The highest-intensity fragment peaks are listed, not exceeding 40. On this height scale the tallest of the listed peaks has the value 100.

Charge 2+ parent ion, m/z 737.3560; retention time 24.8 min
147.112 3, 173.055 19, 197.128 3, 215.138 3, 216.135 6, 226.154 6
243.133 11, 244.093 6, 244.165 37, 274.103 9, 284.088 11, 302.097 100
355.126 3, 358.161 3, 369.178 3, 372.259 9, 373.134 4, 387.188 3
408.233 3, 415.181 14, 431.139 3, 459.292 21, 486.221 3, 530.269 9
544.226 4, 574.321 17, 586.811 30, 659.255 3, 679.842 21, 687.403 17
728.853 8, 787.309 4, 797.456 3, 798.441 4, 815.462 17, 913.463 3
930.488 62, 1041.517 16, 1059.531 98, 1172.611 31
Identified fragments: y1 147.112 | y2 244.165 | y3 372.259 | y4 459.292 | y5 574.321 | y6 687.403 | y7 815.462 | y7^2 408.233 | y8 930.488 | y9 1059.531 | y9^2 530.269 | y10 1172.611 | y10^2 586.811 | y12^2 679.842 | b2 173.055 | b3 302.097 | b4 415.181 | b5 544.226 | b6 659.255 | b7 787.309 | y2-18 226.154 | y7-18 797.456 | y7-17 798.441 | y8-17 913.463 | y9-18 1041.517 | b3-18 284.088 | a3 274.103 | a4 387.188 | int EI-28 215.138 | int SK 216.135 | int EI 243.133 | int DQ 244.093 | int EDQ-18 355.126 | int IED 358.161 | int EDQ 373.134 | int IEDQ 486.221
Top candidate: DGEIEDQLDSKPK 0.99
Error: -1.4 ppm
Intensity explained: 97%
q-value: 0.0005
Residues the ladder does not order: none

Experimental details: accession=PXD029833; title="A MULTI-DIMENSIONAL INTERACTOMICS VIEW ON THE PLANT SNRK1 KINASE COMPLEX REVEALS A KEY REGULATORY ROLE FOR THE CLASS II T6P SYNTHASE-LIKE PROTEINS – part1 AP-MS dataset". This sample is of Arabidopsis thaliana origin. Digested with trypsin.